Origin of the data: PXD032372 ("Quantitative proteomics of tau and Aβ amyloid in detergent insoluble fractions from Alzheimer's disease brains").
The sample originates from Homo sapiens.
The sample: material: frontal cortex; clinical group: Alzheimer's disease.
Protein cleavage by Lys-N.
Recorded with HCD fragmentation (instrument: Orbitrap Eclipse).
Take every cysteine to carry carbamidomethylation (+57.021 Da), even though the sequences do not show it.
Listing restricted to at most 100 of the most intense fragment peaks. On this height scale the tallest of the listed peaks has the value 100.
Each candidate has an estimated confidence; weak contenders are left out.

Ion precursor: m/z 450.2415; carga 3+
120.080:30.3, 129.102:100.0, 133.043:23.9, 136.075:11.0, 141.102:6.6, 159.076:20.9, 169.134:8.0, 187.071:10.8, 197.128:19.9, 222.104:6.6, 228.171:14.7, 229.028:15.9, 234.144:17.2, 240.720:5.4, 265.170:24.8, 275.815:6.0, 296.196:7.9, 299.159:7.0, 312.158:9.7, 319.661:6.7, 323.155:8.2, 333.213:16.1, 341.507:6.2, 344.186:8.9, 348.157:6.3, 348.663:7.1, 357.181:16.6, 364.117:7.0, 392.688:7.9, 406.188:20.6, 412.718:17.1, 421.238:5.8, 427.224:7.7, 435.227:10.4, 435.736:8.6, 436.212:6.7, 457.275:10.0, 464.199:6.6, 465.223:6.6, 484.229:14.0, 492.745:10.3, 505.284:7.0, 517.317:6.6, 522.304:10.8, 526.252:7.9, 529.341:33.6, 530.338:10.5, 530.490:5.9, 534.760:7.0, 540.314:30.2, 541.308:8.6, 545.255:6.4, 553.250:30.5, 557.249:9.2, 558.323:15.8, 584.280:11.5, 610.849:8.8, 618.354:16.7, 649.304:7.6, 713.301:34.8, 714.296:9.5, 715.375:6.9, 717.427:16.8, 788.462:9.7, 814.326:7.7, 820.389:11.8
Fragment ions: {"234.144": "y2 +KS", "333.213": "y3 +V", "529.341": "y5 +PV", "265.170": "y5^2", "457.275": "b4", "558.323": "b5 +T", "820.389": "b7 +M(ox)D", "120.080": "b2-H2O^2", "540.314": "b5-H2O", "541.308": "b5-NH3", "296.196": "int. PVV", "364.117": "int. TM(ox)D"}
Match: KQSLTM(ox)DPVVKS
How sure: 90%
Competing matches: n/a
Theoretical neutral mass: 1347.7068 Da
Backbone bonds with an ion: 5 of 11
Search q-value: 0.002
Protein: Heat shock 70 kDa protein 4 (HSPA4, P34932)
Organism: Homo sapiens
Measured neutral mass: 1347.703 Da
Order taken from the database: K1-L4, M6-D7, P8-V9, K11-S12